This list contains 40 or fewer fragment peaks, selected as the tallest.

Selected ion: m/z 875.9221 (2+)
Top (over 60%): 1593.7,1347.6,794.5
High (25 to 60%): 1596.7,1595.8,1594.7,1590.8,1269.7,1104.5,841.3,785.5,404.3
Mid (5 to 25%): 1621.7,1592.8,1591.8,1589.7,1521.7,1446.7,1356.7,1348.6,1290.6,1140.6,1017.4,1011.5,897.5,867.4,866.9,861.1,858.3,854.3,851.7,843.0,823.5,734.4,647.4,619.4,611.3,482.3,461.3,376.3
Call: (+304.21)-VGWSYNEESGRY (high, 99%)
Mods: a TMTpro tag on the N-terminus
Molecular formula: C72[13C]7H112N18[15N]2O25
Error: +0.8 ppm
Bonds covered: 10 of 11
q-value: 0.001
Protein match: Flavin-dependent thymidylate synthase (thyX, A0A291QGQ0)
Neutral mass: 1749.830 Da
Specificity: one end was not made by the enzyme
Stretches of unproven order: G10-R11
Ion assignments:
mz,ion
376.3,a1+
404.3,b1+
461.3,b2+
482.3,y4+
611.3,y5+
619.4,a3+
647.4,b3+
734.4,b4+
785.5,b11++
854.3,y7+
866.9,precursor-H2O++
897.5,b5+
1011.5,b6+
1017.4,y8+
1104.5,y9+
1140.6,b7+
1269.7,b8+
1290.6,y10+
1347.6,y11+
1348.6,y11+ isotope
1356.7,b9+

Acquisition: The sample derives from Streptomyces formicae. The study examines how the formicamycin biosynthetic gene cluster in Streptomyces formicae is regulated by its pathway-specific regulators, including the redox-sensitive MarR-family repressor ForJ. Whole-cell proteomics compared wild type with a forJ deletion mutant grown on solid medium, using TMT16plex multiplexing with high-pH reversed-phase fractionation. The sample: material: whole-cell biomass; medium: SFM agar; time: 5 days growth. The protein sample was treated with trypsin for digestion. Setup: Orbitrap Eclipse, CID. Fragment tolerance: 0.5 m/z.